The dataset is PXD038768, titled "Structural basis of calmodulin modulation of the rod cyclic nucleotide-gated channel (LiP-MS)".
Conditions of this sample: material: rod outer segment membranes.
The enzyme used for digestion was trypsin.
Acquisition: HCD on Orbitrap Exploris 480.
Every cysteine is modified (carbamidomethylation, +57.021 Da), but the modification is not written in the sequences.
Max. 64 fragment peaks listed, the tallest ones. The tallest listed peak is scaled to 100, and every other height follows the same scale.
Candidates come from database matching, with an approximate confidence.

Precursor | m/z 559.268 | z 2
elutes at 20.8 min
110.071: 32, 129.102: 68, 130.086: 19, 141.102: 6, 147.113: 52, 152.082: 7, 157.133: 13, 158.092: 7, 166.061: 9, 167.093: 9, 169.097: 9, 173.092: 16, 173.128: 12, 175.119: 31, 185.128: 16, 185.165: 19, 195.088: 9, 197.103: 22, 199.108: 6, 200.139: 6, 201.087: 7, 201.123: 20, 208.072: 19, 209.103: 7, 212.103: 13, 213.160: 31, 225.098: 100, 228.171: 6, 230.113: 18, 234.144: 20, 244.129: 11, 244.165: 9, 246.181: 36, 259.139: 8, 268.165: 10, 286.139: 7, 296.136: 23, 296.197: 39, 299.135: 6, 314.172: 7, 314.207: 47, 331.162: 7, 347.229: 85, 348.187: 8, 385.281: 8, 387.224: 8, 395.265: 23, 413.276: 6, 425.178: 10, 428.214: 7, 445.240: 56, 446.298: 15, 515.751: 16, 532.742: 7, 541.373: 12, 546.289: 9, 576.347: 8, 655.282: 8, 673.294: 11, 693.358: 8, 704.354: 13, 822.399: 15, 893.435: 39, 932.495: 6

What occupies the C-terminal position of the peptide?
Lysine [K].

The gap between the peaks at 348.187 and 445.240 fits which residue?
The step is 97.053; proline (P) has residue mass 97.053 and matches it.

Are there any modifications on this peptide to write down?
The answer is no.

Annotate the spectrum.
225.10 b2+, 129.10 y1-H2O+, 445.24 y4+, 147.11 y1+, 893.44 y8+, 110.07 imm H, 296.14 b3+, 197.10 a2+, 234.14 y2+, 130.09 y1-NH3+, 515.75 y9++, 822.40 y7+, 673.29 b6+, 425.18 b4+, 546.29 y5+, 655.28 b6-H2O+, 693.36 y6+, 348.19 y3+, 331.16 y3-NH3+, 428.21 y4-NH3+, 299.14 int. PNS

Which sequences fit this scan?
SHAEFTPNSK (0.99)

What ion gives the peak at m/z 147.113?
The signal at m/z 147.113 is annotated y1+: the last residue (K), charge 1+.